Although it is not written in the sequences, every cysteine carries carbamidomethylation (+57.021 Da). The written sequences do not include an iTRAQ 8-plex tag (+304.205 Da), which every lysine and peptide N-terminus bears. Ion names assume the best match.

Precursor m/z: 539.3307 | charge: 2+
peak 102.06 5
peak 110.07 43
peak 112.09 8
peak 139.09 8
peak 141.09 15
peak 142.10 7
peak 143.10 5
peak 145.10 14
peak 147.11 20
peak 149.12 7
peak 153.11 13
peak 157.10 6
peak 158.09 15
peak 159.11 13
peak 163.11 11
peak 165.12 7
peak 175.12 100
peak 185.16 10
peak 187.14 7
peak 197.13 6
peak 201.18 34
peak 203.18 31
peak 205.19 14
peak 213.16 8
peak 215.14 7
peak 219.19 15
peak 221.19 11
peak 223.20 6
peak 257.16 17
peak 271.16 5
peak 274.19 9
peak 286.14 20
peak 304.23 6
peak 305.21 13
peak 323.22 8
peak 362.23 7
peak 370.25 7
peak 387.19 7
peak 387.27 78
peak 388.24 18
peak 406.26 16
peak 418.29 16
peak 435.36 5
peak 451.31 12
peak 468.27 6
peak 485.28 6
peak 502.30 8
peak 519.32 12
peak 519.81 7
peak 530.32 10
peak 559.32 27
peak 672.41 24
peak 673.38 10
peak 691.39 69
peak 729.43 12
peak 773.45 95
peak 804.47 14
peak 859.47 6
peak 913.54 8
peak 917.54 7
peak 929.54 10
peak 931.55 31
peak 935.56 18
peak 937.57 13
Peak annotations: 112.09 immonium R-NH3; 158.09 y1-NH3; 175.12 y1; 257.16 y2-NH3; 271.16 y5-H2O²⁺; 274.19 y2; 286.14 internal LGD; 370.25 y3-NH3; 387.27 y3; 406.26 b1; 485.28 y4-NH3; 502.30 y4; 530.32 precursor-H2O²⁺; 559.32 y5; 672.41 y6; 673.38 b4-H2O; 691.39 b4; 804.47 b5
Top hit: TLGDLVR (high, 99%)
Modifications: only the fixed ones
Chemical formula: C40[13C]7H84N13[15N]O14
Calculated monoisotopic mass: 1076.6497 Da
Precursor mass error: -2.6 ppm
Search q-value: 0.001
Residues the ladder does not order: none

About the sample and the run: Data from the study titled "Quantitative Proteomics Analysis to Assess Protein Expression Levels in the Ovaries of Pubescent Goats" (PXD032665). Organism(s): Capra hircus. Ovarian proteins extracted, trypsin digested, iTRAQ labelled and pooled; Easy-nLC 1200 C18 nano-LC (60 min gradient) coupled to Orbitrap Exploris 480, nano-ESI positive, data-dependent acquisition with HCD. The sample: strain: Anhui white goat; material: ovary; itraq mix: prepubertal and pubertal ovaries. Enzyme: trypsin.